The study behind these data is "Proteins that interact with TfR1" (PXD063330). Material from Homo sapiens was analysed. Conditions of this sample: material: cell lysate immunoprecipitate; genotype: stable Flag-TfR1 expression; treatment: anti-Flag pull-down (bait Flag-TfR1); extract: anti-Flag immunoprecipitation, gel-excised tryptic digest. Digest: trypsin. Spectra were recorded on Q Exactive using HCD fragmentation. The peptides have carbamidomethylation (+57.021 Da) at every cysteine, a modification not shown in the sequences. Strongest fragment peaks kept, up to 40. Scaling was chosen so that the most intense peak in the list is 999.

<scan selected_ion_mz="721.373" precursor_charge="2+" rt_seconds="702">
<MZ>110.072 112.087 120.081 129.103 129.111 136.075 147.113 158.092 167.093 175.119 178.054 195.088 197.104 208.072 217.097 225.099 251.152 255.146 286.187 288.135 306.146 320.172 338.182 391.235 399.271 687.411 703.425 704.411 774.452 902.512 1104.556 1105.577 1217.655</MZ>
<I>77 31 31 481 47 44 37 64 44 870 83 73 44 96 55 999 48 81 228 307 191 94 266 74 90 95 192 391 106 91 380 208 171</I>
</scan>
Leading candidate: SHISDQSPLSSKR
Chance of being right: 0.99
Mods: none
Monoisotopic mass: 1440.7321 Da
Matched intensity: 59%
Protein: Lamina-associated polypeptide 2, isoform alpha (TMPO, P42166)
What each peak is:
  175.119 y1
  687.411 y6
  774.452 y7
  902.512 y8
  1104.556 y10
  1217.655 y11
  225.099 b2
  338.182 b3
  158.092 y1-NH3
  286.187 y2-NH3
  320.172 b3-H2O
  197.104 a2
  251.152 internal-HI
  110.072 immonium H
  112.087 immonium R-NH3